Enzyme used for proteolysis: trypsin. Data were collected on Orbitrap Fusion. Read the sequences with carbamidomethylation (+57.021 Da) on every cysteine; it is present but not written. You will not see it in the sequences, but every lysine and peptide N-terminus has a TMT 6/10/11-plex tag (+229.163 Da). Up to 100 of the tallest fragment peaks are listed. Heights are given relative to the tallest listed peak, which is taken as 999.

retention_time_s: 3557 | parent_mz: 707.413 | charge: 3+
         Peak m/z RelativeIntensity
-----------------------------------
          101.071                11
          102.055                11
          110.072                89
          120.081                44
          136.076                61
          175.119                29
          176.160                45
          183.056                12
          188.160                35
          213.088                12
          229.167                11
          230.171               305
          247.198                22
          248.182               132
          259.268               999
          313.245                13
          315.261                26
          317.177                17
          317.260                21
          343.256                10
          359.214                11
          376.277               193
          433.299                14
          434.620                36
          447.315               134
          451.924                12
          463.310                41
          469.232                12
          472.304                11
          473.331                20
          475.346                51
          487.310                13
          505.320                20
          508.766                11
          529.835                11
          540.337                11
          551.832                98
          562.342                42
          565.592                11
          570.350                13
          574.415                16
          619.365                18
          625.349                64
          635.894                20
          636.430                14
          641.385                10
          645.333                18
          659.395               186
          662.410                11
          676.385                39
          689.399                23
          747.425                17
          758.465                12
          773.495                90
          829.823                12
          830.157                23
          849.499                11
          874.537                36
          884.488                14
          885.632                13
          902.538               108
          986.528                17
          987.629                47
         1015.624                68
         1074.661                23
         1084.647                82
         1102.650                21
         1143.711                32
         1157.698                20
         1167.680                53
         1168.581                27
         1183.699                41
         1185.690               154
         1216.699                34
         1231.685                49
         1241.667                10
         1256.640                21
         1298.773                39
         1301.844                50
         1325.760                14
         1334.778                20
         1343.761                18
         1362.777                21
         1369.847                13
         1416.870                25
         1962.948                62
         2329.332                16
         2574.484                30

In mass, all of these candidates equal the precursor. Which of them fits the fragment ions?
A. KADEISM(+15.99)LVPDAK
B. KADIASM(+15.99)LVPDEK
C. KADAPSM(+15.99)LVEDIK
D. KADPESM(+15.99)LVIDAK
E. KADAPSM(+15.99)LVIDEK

It is A, KADEISM(+15.99)LVPDAK.

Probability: 0.99
Ion assignments:
376.277	y1
447.315	y2
562.342	y3
659.395	y4
758.465	y5
773.495	b3
902.538	b4
1015.624	b5
1102.650	b6
551.832	b6++
625.349	b7++
1362.777	b8
641.385	y4-H2O
1084.647	b6-H2O
1185.690	b7-CH4SO
1231.685	b7-H2O
1298.773	b8-CH4SO
987.629	a5
1074.661	a6
1334.778	a8
102.055	imm E
230.171	whole tag